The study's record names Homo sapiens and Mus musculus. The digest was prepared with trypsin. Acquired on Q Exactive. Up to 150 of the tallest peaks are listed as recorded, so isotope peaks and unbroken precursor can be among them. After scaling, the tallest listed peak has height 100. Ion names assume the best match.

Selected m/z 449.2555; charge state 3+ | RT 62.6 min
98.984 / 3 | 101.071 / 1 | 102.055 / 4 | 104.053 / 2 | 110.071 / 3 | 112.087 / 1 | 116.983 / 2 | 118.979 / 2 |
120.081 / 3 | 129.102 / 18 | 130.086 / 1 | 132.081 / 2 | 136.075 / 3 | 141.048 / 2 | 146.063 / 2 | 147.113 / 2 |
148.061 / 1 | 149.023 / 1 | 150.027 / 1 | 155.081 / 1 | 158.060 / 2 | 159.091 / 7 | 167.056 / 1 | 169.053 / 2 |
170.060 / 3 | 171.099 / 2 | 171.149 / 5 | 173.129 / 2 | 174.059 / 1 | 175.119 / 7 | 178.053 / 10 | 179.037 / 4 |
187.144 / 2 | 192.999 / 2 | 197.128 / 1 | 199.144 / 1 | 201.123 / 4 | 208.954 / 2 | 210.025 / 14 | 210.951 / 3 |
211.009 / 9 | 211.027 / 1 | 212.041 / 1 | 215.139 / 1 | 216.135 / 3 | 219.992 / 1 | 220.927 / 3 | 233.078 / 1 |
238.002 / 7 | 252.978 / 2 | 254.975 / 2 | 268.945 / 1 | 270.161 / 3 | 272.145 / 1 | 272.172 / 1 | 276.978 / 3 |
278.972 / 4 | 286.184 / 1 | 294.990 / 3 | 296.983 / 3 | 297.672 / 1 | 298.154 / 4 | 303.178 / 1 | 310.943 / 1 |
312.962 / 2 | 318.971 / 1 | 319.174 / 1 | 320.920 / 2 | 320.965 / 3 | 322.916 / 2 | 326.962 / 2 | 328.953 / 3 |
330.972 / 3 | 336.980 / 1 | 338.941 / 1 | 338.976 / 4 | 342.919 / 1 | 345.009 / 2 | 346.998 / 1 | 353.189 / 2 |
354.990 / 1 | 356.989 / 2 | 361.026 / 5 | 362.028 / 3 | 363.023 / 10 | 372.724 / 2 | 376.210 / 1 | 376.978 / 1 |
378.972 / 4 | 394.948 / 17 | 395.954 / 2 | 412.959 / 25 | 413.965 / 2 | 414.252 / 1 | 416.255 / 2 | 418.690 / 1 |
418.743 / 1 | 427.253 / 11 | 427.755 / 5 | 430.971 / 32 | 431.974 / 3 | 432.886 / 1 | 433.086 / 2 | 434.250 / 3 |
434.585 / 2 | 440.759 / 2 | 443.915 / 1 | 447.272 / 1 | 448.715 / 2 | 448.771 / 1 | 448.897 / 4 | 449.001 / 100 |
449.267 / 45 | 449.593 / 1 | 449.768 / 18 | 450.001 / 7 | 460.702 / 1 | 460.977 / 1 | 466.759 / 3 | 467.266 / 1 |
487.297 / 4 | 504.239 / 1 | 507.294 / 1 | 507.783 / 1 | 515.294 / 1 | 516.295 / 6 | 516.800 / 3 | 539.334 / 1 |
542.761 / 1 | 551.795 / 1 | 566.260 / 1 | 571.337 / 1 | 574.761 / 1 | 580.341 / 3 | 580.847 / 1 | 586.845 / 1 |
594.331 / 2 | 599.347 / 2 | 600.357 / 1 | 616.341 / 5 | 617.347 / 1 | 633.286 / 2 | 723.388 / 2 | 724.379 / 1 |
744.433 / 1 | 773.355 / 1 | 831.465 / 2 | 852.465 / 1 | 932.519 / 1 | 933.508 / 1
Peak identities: 175.119 is y1, 303.178 is y2, 416.255 is y3, 487.297 is y4, 616.341 is y5, 744.433 is y6, 372.724 is y6^2, 831.465 is y7, 932.519 is y8, 466.759 is y8^2, 516.295 is y9^2, 580.341 is y10^2, 414.252 is b3, 515.294 is b4, 507.294 is y9-H2O^2, 507.783 is y9-NH3^2, 571.337 is y10-H2O^2, 298.154 is b2-NH3, 101.071 is Imm-Q, 102.055 is Imm-E, 112.087 is Imm-R-NH3, 159.091 is Imm-W, 516.800 is y9^2 iso1, 580.847 is y10^2 iso1, 617.347 is y5 iso1
Rank 1: WKVTSKEALQR (fairly confident)
Modified residues: none | Chemical formula: C60H100N18O17 | Calculated mass: 1344.7514 Da | Precursor mass error: -5.0 ppm | Intensity explained: 11% | Backbone bonds with an ion: 10 of 10 | Measured neutral mass: 1344.745 Da | Order not shown by the fragments: none